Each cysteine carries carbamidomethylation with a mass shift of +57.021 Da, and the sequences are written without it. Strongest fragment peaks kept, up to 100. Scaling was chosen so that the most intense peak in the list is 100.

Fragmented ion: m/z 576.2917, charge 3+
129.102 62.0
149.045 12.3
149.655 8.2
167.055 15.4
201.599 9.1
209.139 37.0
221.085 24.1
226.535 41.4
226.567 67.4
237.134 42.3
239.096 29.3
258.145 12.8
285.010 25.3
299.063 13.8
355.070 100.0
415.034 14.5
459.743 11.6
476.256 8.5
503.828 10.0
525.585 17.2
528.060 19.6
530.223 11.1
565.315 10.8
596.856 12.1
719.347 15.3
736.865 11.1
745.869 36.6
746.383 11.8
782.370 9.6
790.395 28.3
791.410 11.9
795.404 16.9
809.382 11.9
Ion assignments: {"719.35": "y6", "790.40": "y7 +A", "459.74": "y8^2 +K", "745.87": "y14^2", "795.40": "y15^2 +V", "237.13": "b2 +HV", "565.32": "b6", "809.38": "b8 +ED", "129.10": "y1-H2O", "258.15": "y2-H2O", "736.87": "y14-H2O^2", "476.26": "b5-H2O", "782.37": "b15-NH3^2", "209.14": "a2"}
Interpretation: HVGLSAEDKAEEGKEK, strong, 90%
Mods: none | Elemental formula: C72H119N21O28 | Mass error: -0.0 ppm | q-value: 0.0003 | Residues whose order the peaks leave open: G3-A6, E7-D8, E11-K16

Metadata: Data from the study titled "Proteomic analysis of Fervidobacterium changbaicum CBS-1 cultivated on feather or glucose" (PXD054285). Source organism: Fervidobacterium changbaicum. The sample: strain: CBS-1; genome: CP026721. Proteins were subjected to digestion with trypsin. The mass spectrometer was Orbitrap Exploris 480.